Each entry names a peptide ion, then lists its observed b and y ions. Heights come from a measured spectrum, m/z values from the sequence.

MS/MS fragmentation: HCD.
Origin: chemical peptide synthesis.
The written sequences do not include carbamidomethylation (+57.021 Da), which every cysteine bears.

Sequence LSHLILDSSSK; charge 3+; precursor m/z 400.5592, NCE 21
(147.113, 3) [y1]
(161.092, 1) [y3(2+)]
(201.123, 2) [b2]
(204.608, 5) [y4(2+)]
(226.137, 1) [b4(2+)]
(234.145, 7) [y2]
(262.122, 6) [y5(2+)]
(282.679, 11) [b5(2+)]
(318.664, 15) [y6(2+)]
(321.177, 13) [y3]
(338.182, 16) [b3]
(339.221, 5) [b6(2+)]
(375.206, 2) [y7(2+)]
(396.734, 11) [b7(2+)]
(408.209, 44) [y4]
(431.748, 1) [y8(2+)]
(440.250, 1) [b8(2+)]
(451.266, 37) [b4]
(500.277, 4) [y9(2+)]
(523.236, 100) [y5]
(543.793, 64) [y10(2+)]
(564.350, 71) [b5]
(636.320, 45) [y6]
(677.434, 5) [b6]
(749.404, 5) [y7]
(792.461, 3) [b7]
(862.488, 5) [y8]
(879.493, 1) [b8]

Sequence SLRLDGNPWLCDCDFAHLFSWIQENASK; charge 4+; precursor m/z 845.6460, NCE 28
(147.113, 6) [y1]
(201.123, 6) [b2]
(234.145, 6) [y2]
(305.182, 5) [y3]
(357.224, 3) [b3]
(378.704, 4) [b7(2+)]
(419.225, 10) [y4]
(427.230, 20) [b8(2+)]
(520.270, 12) [b9(2+)]
(548.267, 6) [y5]
(576.812, 8) [b10(2+)]
(585.336, 5) [b5]
(642.357, 3) [b6]
(676.326, 15) [y6]
(730.370, 4) [y12(2+)]
(756.400, 100) [b7]
(765.889, 2) [y13(2+)]
(789.410, 10) [y7]
(839.423, 7) [y14(2+)]
(853.453, 2) [b8]
(875.395, 5) [y21(3+)]
(896.936, 2) [y15(2+)]
(975.489, 12) [y8]
(976.952, 11) [y16(2+)]
(1034.465, 14) [y17(2+)]
(1039.532, 20) [b9]
(1062.521, 13) [y9]
(1114.480, 38) [y18(2+)]
(1152.616, 8) [b10]
(1159.528, 2) [b19(2+)]
(1171.022, 34) [y19(2+)]
(1209.590, 14) [y10]
(1264.062, 3) [y20(2+)]
(1322.674, 6) [y11]
(1459.733, 5) [y12]

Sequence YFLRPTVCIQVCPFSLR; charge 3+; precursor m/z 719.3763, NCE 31
(175.119, 28) [y1]
(311.139, 11) [b2]
(519.266, 32) [b8(2+)]
(522.303, 10) [y4]
(575.807, 24) [b9(2+)]
(619.356, 97) [y5]
(639.837, 15) [b10(2+)]
(779.387, 100) [y6]
(877.493, 49) [b7]
(878.455, 96) [y7]
(923.495, 11) [y15(2+)]
(1006.514, 67) [y8]
(1037.524, 60) [b8]
(1150.608, 27) [b9]
(1278.666, 25) [b10]

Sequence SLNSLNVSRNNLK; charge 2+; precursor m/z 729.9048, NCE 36
(147.113, 29) [y1]
(201.123, 51) [b2]
(260.197, 12) [y2]
(315.166, 35) [b3]
(402.198, 18) [b4]
(488.283, 5) [y4]
(529.309, 3) [y9(2+)]
(572.825, 13) [y10(2+)]
(629.847, 13) [y11(2+)]
(644.384, 3) [y5]
(731.416, 44) [y6]
(830.484, 31) [y7]
(944.527, 100) [y8]
(971.527, 5) [b9]
(1057.611, 43) [y9]
(1144.643, 43) [y10]
(1199.613, 16) [b11]
(1258.686, 34) [y11]
(1312.697, 3) [b12]

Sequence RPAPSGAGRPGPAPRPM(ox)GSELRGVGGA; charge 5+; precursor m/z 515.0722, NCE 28
(147.076, 18) [y2]
(204.098, 6) [y3]
(211.629, 3) [b4(2+)]
(254.161, 50) [b2]
(325.198, 100) [b3]
(425.736, 2) [b9(2+)]
(502.773, 12) [b11(2+)]
(509.283, 6) [b5]
(516.289, 4) [y6]
(557.295, 2) [b17(3+)]
(566.305, 9) [b6]
(573.782, 2) [y12(2+)]
(576.302, 4) [b18(3+)]
(586.818, 8) [b13(2+)]
(626.664, 2) [y19(3+)]
(629.373, 5) [y7]
(645.671, 33) [y20(3+)]
(648.327, 9) [b20(3+)]
(669.350, 24) [y21(3+)]
(688.357, 86) [y22(3+)]
(700.359, 19) [y14(2+)]
(717.368, 74) [y23(3+)]
(735.878, 2) [y15(2+)]
(749.719, 4) [y24(3+)]
(758.416, 4) [y8]
(861.441, 5) [y18(2+)]

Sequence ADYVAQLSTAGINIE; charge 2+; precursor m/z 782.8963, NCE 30
(148.060, 47) [y1]
(187.071, 10) [b2]
(261.145, 59) [y2]
(350.135, 100) [b3]
(375.187, 20) [y3]
(449.203, 66) [b4]
(488.271, 15) [y4]
(520.240, 38) [b5]
(545.293, 9) [y5]
(616.330, 7) [y6]
(648.299, 35) [b6]
(717.378, 7) [y7]
(761.383, 52) [b7]
(804.410, 12) [y8]
(848.415, 9) [b8]
(917.494, 7) [y9]
(1020.500, 8) [b10]
(1077.521, 19) [b11]
(1190.605, 10) [b12]

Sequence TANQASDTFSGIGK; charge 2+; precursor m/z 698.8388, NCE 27
(147.113, 3) [y1]
(173.092, 20) [b2]
(204.134, 37) [y2]
(287.135, 12) [b3]
(317.218, 5) [y3]
(374.240, 14) [y4]
(415.194, 18) [b4]
(461.272, 20) [y5]
(486.231, 17) [b5]
(555.775, 3) [y11(2+)]
(573.263, 2) [b6]
(608.340, 14) [y6]
(612.796, 16) [y12(2+)]
(648.315, 2) [y13(2+)]
(688.290, 1) [b7]
(709.388, 18) [y7]
(789.337, 2) [b8]
(824.415, 23) [y8]
(911.447, 100) [y9]
(936.406, 1) [b9]
(982.484, 97) [y10]
(1023.438, 1) [b10]
(1080.459, 1) [b11]
(1110.543, 20) [y11]
(1193.543, 3) [b12]
(1224.585, 15) [y12]
(1295.623, 1) [y13]

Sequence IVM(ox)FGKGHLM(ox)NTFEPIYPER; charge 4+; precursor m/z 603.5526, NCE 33
(175.119, 25) [y1]
(201.111, 7) [y3(2+)]
(213.160, 16) [b2]
(282.642, 8) [y4(2+)]
(304.162, 4) [y2]
(360.195, 17) [b3]
(387.711, 27) [y6(2+)]
(401.214, 77) [y3]
(420.879, 1) [b11(3+)]
(454.562, 7) [b12(3+)]
(500.276, 1) [b9(2+)]
(564.278, 100) [y4]
(564.285, 100) [b5]
(573.794, 3) [b10(2+)]
(630.815, 8) [b11(2+)]
(677.362, 22) [y5]
(681.339, 23) [b12(2+)]
(746.364, 4) [b19(3+)]
(754.873, 9) [b13(2+)]
(763.371, 3) [y12(2+)]
(774.414, 48) [y6]
(819.394, 25) [b14(2+)]
(867.921, 3) [b15(2+)]
(886.460, 4) [b8]
(903.457, 3) [y7]
(924.459, 1) [y15(2+)]
(924.463, 1) [b16(2+)]
(999.544, 2) [b9]